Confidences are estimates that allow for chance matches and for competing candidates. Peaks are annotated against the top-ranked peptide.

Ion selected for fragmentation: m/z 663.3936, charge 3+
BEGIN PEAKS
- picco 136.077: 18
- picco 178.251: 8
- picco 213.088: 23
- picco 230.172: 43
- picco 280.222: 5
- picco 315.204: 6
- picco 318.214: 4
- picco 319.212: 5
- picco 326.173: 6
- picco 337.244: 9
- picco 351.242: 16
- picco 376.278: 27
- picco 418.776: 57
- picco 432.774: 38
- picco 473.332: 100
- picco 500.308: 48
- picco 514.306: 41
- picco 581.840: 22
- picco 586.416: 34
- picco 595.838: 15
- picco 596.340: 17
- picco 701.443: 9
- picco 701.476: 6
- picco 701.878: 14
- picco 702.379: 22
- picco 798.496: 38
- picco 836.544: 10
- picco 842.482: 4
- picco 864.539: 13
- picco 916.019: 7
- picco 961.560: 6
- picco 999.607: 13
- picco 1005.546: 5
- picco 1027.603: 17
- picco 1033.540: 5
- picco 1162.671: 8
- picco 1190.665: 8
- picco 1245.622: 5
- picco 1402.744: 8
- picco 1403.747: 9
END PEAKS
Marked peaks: 376.278 -> y1, 473.332 -> y2, 586.416 -> y3, 701.443 -> y4, 798.496 -> y5, 961.560 -> y6, 701.476 -> b2, 351.242 -> b2++, 864.539 -> b3, 432.774 -> b3++, 1027.603 -> b4, 514.306 -> b4++, 1190.665 -> b5, 595.838 -> b5++, 1402.744 -> b7, 701.878 -> b7++, 836.544 -> a3, 999.607 -> a4, 1162.671 -> a5, 213.088 -> PD internal, 326.173 -> PDL internal, 136.077 -> immonium Y, 230.172 -> whole tag, 596.340 -> b5++ isotope, 702.379 -> b7++ isotope, 1403.747 -> b7 isotope
Call: (tmt)-K(tmt)NYYYPDLPK(tmt), probability 99%
Modified residues: a TMT 6/10/11-plex tag on the N-terminus, a TMT 6/10/11-plex tag on K1 and a TMT 6/10/11-plex tag on K10; Formula: C87[13C]12H149N16[15N]3O23; Calculated monoisotopic mass: 1987.1387 Da; Mass error: +10.2 ppm; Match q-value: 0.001; Source protein: Aspartyl/glutamyl-tRNA(Asn/Gln) amidotransferase subunit B (gatB, B8FXM2); Organism: Desulfitobacterium hafniense; Order not shown by the fragments: K1-N2

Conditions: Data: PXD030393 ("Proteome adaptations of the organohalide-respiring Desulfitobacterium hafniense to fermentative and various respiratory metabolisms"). Taxon: Desulfitobacterium hafniense DCB-2. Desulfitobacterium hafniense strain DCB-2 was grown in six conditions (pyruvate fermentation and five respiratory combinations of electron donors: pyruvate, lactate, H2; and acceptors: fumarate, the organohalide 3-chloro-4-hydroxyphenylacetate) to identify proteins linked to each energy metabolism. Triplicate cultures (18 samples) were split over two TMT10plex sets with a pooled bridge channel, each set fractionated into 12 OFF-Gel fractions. Conditions of this sample: strain: DCB-2; material: cells; extract: OFF-Gel peptide fraction; fraction: 11. The sample was digested using trypsin. Spectra from Orbitrap Fusion Lumos, fragmentation method HCD.